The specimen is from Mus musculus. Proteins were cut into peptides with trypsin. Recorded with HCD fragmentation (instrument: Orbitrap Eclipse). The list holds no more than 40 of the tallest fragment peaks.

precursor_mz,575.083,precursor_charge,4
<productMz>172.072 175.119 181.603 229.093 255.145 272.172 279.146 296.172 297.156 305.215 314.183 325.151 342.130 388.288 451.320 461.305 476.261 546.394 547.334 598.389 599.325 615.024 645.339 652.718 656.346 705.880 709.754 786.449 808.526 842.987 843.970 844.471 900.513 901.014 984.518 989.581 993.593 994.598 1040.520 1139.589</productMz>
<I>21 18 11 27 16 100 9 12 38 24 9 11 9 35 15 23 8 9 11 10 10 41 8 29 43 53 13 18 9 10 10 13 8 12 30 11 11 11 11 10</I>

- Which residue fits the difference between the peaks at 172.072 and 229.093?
  The gap comes to 57.021. The residue that fits is glycine (G), residue mass 57.021.

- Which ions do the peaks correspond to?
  [(175.12, "y1 +R"), (272.17, "y2 +P"), (645.34, "y5 +MIE"), (984.52, "y8 +PLE"), (599.33, "y10 2+ +GR"), (656.35, "y11 2+ +N"), (705.88, "y12 2+ +V"), (615.02, "y13 3+ +K[TMTpro]"), (652.72, "y14 3+ +I"), (172.07, "b2 +GN"), (229.09, "b3 +G"), (255.15, "y2-NH3"), (325.15, "b4-NH3"), (546.39, "internal IK[TMTpro]"), (305.22, "whole tag")]

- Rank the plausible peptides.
  GNGLIK[TMTpro]VNGRPLEMIEPR
Conf.: 0.99